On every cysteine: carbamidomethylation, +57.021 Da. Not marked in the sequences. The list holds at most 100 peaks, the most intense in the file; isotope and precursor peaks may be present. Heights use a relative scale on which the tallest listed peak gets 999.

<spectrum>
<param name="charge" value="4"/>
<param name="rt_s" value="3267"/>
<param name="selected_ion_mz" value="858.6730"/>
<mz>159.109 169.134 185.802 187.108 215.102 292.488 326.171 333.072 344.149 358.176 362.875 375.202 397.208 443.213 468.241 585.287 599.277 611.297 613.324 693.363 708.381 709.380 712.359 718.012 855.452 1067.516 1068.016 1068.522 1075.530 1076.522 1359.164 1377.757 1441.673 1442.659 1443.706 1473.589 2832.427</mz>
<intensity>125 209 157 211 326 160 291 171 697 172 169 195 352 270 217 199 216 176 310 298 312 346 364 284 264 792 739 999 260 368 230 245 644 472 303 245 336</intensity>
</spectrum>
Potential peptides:
#1 DVEVVAAPVEAM(ox)APPVEAGAAPMETQFPHVEAR (prob. 0.85)
#2 DVEVVAAPVEAMAPPVEAGAAPM(ox)ETQFPHVEAR (prob. 0.05)
Precursor error: +2.7 ppm
Matched intensity: 57%
Taxon: Homo sapiens
Measured neutral mass: 3430.663 Da
Annotation, assuming the first: a_2 = 187.108, b_2 = 215.102, internal PVE = 326.171, b_3 = 344.149, y_3-NH3 = 358.176, y_3 = 375.202, internal APVE = 397.208, b_4 = 443.213, b_6 = 613.324, y_6 = 708.381, y_12-H2O++ = 712.359, y_7 = 855.452, y_20++ = 1067.516, y_20++ 13C = 1068.016, y_20++ 13C2 = 1068.522, y_12 = 1441.673

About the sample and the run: Source species: Homo sapiens. Enzymatic digestion was performed using trypsin. Which fragmentation method? HCD.